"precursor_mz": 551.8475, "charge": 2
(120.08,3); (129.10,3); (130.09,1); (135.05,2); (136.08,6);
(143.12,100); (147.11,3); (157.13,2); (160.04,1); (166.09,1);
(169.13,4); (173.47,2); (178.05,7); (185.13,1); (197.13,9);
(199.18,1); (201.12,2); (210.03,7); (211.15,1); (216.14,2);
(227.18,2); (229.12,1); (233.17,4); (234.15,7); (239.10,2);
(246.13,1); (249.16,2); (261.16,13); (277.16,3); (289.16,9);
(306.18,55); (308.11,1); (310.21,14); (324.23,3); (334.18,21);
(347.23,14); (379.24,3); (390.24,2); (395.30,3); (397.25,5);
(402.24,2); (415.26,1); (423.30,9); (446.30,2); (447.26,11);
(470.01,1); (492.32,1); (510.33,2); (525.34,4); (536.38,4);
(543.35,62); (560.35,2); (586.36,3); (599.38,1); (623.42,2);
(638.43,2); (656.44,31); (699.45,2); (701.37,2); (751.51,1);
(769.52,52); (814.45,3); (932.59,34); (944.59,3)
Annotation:
147.11  y1
234.15  y2
347.23  y3
446.30  y4
543.35  y5
656.44  y6
769.52  y7
932.59  y8
334.18  b2
447.26  b3
560.35  b4
129.10  y1-H2O
130.09  y1-NH3
216.14  y2-H2O
525.34  y5-H2O
638.43  y6-H2O
751.51  y7-H2O
143.12  a1
306.18  a2
169.13  internal-PV-CO
197.13  internal-PV
199.18  internal-IL-CO
201.12  internal-LS
211.15  internal-LP
227.18  internal-IL
249.16  internal-YI-CO
277.16  internal-YI
310.21  internal-LPV
324.23  internal-ILP
390.24  internal-YIL
397.25  internal-PVLS
423.30  internal-ILPV
136.08  Imm-Y
Candidate sequences:
1. [+57.0215]-IYILPVLSK - 85%
2. none of these - 15%
Mods: carbamidomethylation on the N-terminus; Calculated mass: 1101.6798 Da; Precursor mass error: +0.6 ppm; Explained intensity: 84%; Precursor neutral mass: 1101.680 Da; Order taken from the database: none

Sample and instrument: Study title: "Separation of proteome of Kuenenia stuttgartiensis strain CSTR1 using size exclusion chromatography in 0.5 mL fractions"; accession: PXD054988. The sample was sourced from Candidatus Kuenenia stuttgartensis. Conditions of this sample: run type: fraction series; strain: CSTR1; material: cell extract; extract: size exclusion fraction F3 (0.5 mL); fraction: F3. Enzymatic digestion was performed using trypsin. The instrument was Orbitrap Fusion, and the fragmentation method was HCD.